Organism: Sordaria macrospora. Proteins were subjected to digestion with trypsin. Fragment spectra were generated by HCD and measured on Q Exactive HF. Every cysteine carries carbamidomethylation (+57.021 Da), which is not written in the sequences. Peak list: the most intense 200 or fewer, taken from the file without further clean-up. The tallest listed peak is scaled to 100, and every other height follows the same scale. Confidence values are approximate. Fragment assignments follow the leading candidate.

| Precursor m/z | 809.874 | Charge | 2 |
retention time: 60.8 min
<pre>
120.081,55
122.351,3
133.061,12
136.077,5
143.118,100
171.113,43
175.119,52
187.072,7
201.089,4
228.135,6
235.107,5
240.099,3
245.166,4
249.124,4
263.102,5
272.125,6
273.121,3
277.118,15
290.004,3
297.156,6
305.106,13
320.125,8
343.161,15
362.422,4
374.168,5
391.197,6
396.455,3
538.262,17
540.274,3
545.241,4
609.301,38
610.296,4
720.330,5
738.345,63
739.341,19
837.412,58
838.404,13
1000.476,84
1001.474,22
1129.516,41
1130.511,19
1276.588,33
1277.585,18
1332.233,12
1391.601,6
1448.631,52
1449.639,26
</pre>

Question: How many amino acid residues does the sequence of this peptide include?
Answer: Length: 14 residues.

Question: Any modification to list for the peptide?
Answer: Modifications to report: none.

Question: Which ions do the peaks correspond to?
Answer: 175.119 y1 +R; 391.197 y3 +TD; 538.262 y4 +F; 609.301 y5 +A; 738.345 y6 +E; 837.412 y7 +V; 1000.476 y8 +Y; 1129.516 y9 +E; 1276.588 y10 +F; 1391.601 y11 +D; 1448.631 y12 +G; 171.113 b2 +AV; 228.135 b3 +G; 343.161 b4 +D; 273.121 y2-NH3; 374.168 y3-NH3; 720.330 y6-H2O; 143.118 a2; 201.089 internal EA; 235.107 internal DF-CO; 249.124 internal FT; 263.102 internal DF; 272.125 internal VGD; 277.118 internal FE; 320.125 internal GDF; 120.081 imm. F; 136.077 imm. Y; 739.341 y6 isotope; 1001.474 y8 isotope; 1130.511 y9 isotope; 1277.585 y10 isotope; 1449.639 y12 isotope

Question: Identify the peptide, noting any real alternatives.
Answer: AVGDFEYVEAFTDR
Confidence: 99%